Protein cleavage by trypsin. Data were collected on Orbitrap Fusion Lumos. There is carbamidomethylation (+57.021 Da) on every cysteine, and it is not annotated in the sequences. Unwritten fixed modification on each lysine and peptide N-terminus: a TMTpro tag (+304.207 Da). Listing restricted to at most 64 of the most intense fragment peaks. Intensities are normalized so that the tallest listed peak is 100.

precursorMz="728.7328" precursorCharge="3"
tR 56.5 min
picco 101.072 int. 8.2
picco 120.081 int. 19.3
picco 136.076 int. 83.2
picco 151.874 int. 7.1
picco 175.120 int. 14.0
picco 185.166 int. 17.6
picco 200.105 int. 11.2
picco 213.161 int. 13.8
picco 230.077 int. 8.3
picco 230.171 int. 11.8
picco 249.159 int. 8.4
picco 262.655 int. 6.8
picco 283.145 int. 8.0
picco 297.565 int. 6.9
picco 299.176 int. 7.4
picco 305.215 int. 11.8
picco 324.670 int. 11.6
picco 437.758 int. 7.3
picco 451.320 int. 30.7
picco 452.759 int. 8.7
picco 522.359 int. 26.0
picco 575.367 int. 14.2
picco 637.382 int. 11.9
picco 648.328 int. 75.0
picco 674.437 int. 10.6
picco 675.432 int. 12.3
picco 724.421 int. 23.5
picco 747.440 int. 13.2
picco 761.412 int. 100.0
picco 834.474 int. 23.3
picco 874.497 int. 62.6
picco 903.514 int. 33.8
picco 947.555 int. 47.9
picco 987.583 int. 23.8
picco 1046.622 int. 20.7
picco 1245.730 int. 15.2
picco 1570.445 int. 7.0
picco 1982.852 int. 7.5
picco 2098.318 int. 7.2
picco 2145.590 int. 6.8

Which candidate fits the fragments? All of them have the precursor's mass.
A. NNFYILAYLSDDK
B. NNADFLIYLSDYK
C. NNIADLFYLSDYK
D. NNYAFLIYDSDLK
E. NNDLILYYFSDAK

NNDLILYYFSDAK, listed as E.

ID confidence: very high, 99%
Matched peaks:
120.081,imm F
136.076,imm Y
230.077,internal ND
305.215,intact tag
451.320,y1
522.359,y2
637.382,y3
648.328,b3
724.421,y4
761.412,b4
874.497,b5
987.583,b6